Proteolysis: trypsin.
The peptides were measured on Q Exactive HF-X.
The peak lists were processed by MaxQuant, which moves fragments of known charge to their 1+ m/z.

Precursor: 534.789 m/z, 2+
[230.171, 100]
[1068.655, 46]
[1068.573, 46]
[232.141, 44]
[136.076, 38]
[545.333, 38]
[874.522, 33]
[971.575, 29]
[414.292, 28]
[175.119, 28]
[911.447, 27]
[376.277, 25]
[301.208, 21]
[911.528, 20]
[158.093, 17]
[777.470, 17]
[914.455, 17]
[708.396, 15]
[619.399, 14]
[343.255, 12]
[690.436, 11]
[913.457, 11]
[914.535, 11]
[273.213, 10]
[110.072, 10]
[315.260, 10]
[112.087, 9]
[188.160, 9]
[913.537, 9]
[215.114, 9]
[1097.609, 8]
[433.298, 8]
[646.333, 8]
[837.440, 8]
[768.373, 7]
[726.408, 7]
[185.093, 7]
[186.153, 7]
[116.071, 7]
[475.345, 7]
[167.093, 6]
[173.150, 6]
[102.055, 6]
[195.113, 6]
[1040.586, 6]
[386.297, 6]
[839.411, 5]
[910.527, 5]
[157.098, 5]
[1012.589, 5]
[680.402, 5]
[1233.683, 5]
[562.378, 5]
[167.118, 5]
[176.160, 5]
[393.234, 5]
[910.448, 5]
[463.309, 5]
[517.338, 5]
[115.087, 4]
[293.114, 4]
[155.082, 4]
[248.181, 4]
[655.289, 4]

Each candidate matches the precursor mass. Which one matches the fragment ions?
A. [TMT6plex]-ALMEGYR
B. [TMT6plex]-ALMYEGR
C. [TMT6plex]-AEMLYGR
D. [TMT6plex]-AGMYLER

B

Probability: 99%
Annotated peaks:
whole tag: 230.171
parent: 1068.573
y2: 232.141
imm Y: 136.076
b3: 545.333
b2: 414.292
y1: 175.119
b1: 301.208
y1-NH3: 158.093
b4: 708.396
a1: 273.213
imm R-NH3: 112.087
y2-NH3: 215.114
b5: 837.440
y6: 768.373
imm E: 102.055
a2: 386.297
a4: 680.402
a3: 517.338
y5: 655.289